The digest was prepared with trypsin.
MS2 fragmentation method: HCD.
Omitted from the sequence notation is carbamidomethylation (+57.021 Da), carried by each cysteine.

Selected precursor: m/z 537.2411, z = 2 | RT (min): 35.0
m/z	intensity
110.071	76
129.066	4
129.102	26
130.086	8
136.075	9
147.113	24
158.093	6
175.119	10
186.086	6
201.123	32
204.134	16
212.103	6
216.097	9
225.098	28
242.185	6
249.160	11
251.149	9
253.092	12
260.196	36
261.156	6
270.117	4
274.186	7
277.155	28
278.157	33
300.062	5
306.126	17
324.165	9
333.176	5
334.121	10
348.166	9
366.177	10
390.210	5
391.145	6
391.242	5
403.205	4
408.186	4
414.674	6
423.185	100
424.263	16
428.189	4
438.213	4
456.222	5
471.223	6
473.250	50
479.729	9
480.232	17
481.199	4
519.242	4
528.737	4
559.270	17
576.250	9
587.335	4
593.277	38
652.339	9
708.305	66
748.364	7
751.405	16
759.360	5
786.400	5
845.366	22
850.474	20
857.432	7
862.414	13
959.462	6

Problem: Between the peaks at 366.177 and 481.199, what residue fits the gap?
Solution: A residue mass of 115.027, that of aspartate (D), matches the observed gap of 115.022.

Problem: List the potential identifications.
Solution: DIHDW[Trp->Kynurenin]NNR
Conf.: 0.90

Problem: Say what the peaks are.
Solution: {"y6 2+": 423.185, "H immonium": 110.071, "y5": 708.305, "y4": 593.277, "a2": 201.123, "int(HD-CO)": 225.098, "y6": 845.366, "int(HD)": 253.092, "b3": 366.177, "y1": 175.119, "y4-NH3": 576.250, "int(IH)": 251.149, "b3-H2O": 348.166, "y7 2+": 479.729, "y6-NH3 2+": 414.674, "y1-NH3": 158.093, "b4": 481.199, "y3": 403.205}

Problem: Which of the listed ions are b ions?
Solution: b3 and b4.

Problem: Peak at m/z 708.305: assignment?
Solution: At m/z 708.305 the ion is y5, which denotes the last 5 residues (DWNNR), charge 1+.

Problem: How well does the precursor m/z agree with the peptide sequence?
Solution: Referenced to the computed m/z of 537.2416, the error is -0.9 ppm.

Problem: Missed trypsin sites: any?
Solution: The peptide contains none.